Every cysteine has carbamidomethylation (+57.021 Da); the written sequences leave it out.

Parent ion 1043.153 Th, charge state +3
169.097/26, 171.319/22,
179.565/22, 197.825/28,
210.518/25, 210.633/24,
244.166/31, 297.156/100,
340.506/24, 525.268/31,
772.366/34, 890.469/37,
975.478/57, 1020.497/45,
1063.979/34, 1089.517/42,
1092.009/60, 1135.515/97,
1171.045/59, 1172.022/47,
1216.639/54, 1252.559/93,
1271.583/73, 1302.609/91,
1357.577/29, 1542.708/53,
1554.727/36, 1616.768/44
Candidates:
1. LDPAQVYASGPNAWDTAVHDASEEYKHR: 0.90
Elemental formula: C137H199N39O46
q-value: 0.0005
Source protein: Transmembrane protein 222 (TMEM222, Q9H0R3)
Position in protein: 108-135
Species: Homo sapiens
Observed mass: 3126.437 Da
Residues whose order the peaks leave open: L1-Q5, G10-D15, T16-V18, H19-R28
Interpreted peaks:
1271.583  y10
1542.708  y13
1092.009  y19²⁺
1135.515  y20²⁺
1171.045  y21²⁺
1252.559  y22²⁺
525.268  b5
297.156  internal PAQ

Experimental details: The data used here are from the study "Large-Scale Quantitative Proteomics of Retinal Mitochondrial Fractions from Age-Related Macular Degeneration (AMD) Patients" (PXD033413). Taxonomy: Homo sapiens. Experimental condition: material: retinal pigment epithelium, organelle-enriched fraction; clinical group: early AMD (Minnesota Grading System stage 2). Proteolysis was carried out with trypsin. Tandem mass spectra were obtained on Orbitrap Fusion Lumos.